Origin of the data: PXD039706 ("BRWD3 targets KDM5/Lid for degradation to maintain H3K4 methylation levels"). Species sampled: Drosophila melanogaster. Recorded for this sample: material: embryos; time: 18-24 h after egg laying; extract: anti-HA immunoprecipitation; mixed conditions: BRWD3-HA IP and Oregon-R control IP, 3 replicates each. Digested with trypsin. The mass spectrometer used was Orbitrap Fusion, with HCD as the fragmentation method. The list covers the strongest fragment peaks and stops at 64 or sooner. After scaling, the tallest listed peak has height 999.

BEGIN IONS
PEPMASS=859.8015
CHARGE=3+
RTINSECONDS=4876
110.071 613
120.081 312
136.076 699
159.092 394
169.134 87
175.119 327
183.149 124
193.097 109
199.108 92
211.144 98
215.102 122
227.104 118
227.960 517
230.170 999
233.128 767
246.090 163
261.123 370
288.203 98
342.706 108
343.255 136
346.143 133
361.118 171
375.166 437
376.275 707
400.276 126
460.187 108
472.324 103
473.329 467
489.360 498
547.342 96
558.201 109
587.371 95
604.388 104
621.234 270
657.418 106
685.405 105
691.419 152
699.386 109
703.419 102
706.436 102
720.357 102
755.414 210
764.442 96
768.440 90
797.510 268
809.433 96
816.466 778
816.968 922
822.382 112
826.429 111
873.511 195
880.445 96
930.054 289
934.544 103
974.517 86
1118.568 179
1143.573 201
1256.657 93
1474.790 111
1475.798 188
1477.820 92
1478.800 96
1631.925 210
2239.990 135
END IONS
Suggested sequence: PYNMDVLIPEK(+229.16)DELSDLK(+229.16)
Assignment confidence: secure, 99%
PTMs: a TMT 6/10/11-plex tag on K11 and a TMT 6/10/11-plex tag on K18 | Elemental formula: C110[13C]8H191N23[15N]2O36S | Theoretical neutral mass: 2576.3813 Da | Precursor error: +0.5 ppm | Matched intensity: 50% | Bond coverage: 9 of 17
Labelled peaks: 136.076 = immonium Y | 230.170 = cleaved tag | 233.128 = a2 | 261.123 = b2 | 346.143 = int MDV | 361.118 = int NMD | 375.166 = b3 | 376.275 = y1 | 460.187 = int NMDV | 489.360 = y2 | 604.388 = y3 | 621.234 = b5 | 691.419 = y4 | 699.386 = int PEK(+229.16)D | 703.419 = y8++ | 816.466 = y10++ | 816.968 = y10++ isotope | 1631.925 = y10